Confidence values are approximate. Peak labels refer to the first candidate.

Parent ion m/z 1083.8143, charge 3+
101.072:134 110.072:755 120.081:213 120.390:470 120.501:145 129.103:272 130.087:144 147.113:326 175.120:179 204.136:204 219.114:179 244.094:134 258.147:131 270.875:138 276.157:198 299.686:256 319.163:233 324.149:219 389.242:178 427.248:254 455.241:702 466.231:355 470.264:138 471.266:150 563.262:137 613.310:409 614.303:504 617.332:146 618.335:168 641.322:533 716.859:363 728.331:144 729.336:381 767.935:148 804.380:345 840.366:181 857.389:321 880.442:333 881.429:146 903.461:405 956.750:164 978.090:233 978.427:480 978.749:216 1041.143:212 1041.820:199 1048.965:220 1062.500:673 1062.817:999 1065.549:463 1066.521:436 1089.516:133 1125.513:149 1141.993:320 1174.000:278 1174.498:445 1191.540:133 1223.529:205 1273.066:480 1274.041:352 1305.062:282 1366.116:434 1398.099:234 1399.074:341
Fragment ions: 110.072: immonium H, 120.081: immonium F, 129.103: y1-H2O, 130.087: y1-NH3, 147.113: y1, 219.114: b2, 244.094: internal GEG, 258.147: y2-H2O, 276.157: y2, 389.242: y3, 427.248: a4, 455.241: b4, 641.322: b5, 804.380: b6, 903.461: b7, 978.090: y25^3, 978.427: y25^3 13C, 1089.516: b9, 1141.993: y21-CH4SO^2, 1174.000: y21^2, 1174.498: y21^2 13C, 1223.529: y22^2, 1273.066: y23-CH4SO^2, 1305.062: y23^2, 1398.099: y24^2
Shortlist:
- AFVHWYVGEGM[+15.9949]EEGEFSEAREDM[+15.9949]AALEK - fairly high, 90%
PTMs: oxidation on M11 and oxidation on M23
Molecular formula: C142H205N35O49S2
Calculated mass: 3248.4067 Da
Explained intensity: 42%
Order not fixed by the main ion series: A1-F2, G8-E9, G10-A25

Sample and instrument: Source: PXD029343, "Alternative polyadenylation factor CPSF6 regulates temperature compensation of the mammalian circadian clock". The origin of the sample is Homo sapiens. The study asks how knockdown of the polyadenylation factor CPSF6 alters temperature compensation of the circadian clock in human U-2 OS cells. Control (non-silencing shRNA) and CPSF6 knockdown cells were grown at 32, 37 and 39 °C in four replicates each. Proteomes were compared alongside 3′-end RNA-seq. Recorded for this sample: strain: U-2 OS; material: cells. The peptides result from digestion with trypsin. Instrument = Q Exactive HF; fragmentation = HCD.